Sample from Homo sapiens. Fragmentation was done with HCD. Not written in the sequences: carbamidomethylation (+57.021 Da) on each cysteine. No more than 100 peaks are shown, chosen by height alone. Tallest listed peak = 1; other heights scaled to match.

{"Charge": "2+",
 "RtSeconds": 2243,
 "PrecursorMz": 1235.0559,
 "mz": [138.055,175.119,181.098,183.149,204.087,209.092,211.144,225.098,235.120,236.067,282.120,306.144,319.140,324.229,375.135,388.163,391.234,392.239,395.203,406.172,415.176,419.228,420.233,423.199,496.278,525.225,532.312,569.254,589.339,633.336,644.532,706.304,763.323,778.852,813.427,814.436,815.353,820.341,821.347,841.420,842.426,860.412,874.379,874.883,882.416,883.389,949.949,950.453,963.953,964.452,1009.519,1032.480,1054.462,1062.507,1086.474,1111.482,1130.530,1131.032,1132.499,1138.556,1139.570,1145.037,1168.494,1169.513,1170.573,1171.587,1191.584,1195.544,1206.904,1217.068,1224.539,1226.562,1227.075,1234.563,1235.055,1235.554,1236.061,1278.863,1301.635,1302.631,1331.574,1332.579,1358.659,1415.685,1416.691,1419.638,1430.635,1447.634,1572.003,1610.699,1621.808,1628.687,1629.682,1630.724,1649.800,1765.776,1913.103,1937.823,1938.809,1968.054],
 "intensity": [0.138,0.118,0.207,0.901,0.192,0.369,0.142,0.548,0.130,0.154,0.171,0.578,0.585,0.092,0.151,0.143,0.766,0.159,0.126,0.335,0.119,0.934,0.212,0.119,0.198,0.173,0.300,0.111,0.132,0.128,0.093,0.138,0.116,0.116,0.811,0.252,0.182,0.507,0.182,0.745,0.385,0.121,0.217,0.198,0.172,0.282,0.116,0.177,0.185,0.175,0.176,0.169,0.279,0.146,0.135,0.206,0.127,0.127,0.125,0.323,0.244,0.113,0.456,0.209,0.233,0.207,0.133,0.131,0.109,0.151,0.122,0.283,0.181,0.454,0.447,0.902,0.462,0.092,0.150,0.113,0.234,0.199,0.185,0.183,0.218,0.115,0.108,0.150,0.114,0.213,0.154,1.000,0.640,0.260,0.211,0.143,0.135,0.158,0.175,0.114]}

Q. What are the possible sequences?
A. (pyro)-QPPLLGDHPAEYGGPHGGYHSHY (confidence 99%)

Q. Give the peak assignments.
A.
ion	m/z
a2	181.098
int(PL-CO)	183.149
b2	209.092
int(PL)	211.144
int(HS)	225.098
int(HP)	235.120
b3	306.144
y2	319.140
int(PLL)	324.229
y3-H2O	388.163
a4	391.234
a4 13C	392.239
y3	406.172
int(HGGY)	415.176
b4	419.228
b4 13C	420.233
int(LGDH)	423.199
int(PLLGD)	496.278
y4-H2O	525.225
b5	532.312
b6	589.339
int(PLLGDH)	633.336
y5	706.304
y6	763.323
a8	813.427
a8 13C	814.436
y7	820.341
y7 13C	821.347
b8	841.420
b8 13C	842.426
y16-H2O(2+)	874.379
y16-H2O(2+) 13C	874.883
b18(2+)	882.416
y16(2+)	883.389
b19(2+)	963.953
b19(2+) 13C	964.452
b10	1009.519
b20(2+)	1032.480
y9	1054.462
y10	1111.482
b11	1138.556
y11	1168.494
p-NH3(2+)	1226.562
b12	1301.635
b12 13C	1302.631
y12	1331.574
y12 13C	1332.579
b13	1358.659
b14	1415.685
b14 13C	1416.691
y15-H2O	1610.699
y15	1628.687
y15 13C	1629.682
b16	1649.800
y16	1765.776
y18	1937.823

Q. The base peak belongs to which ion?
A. The identity of the m/z 1628.687 peak is y15: the last 15 residues (PAEYGGPHGGYHSHY), charge 1+.